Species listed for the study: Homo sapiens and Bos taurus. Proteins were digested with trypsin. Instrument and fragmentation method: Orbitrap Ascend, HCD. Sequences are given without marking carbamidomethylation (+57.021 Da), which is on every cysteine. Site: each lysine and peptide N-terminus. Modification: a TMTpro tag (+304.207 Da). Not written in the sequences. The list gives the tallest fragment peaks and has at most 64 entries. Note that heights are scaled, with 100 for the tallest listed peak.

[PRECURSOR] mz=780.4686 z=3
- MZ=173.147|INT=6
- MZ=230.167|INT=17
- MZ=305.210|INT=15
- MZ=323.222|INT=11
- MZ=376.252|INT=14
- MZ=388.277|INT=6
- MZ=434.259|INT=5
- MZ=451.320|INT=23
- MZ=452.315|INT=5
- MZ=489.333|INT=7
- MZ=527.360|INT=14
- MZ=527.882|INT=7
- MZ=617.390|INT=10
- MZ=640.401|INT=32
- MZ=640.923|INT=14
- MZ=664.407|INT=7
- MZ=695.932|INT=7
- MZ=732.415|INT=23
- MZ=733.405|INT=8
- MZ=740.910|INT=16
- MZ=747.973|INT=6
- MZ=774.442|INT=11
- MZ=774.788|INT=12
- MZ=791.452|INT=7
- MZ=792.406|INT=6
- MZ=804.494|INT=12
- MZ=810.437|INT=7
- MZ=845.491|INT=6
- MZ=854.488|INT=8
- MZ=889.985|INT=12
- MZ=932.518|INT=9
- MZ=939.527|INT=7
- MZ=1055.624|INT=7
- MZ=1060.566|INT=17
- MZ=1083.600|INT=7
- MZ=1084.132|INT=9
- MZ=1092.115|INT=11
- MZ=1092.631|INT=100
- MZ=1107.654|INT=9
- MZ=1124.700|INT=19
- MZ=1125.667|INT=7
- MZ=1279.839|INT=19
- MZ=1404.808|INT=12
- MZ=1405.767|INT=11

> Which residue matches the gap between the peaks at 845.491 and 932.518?
Gap 87.027: serine (S), residue mass 87.032.

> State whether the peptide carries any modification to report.
No, there is none to report.

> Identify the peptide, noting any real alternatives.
{"ALQDLSQPEGLKK": "99%"}

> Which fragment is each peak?
m/z 640.401: y6++
m/z 732.415: b4
m/z 451.320: y1
m/z 1279.839: y6
m/z 305.210: cleaved tag
m/z 527.360: y4++
m/z 376.252: b1
m/z 774.788: parent-NH3+++
m/z 804.494: y9++
m/z 617.390: b3
m/z 932.518: b6
m/z 695.932: y7-NH3++
m/z 489.333: b2
m/z 845.491: b5
m/z 747.973: y8++

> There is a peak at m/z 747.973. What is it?
The ion y8++ accounts for m/z 747.973: the last 8 residues (SQPEGLKK), charge 2+.

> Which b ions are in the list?
b1, b2, b3, b4, b5 and b6.

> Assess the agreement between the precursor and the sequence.
The theoretical value, m/z 780.4753, yields a relative error of -8.6 ppm.

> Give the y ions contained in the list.
y1, y4, y6, y8 and y9.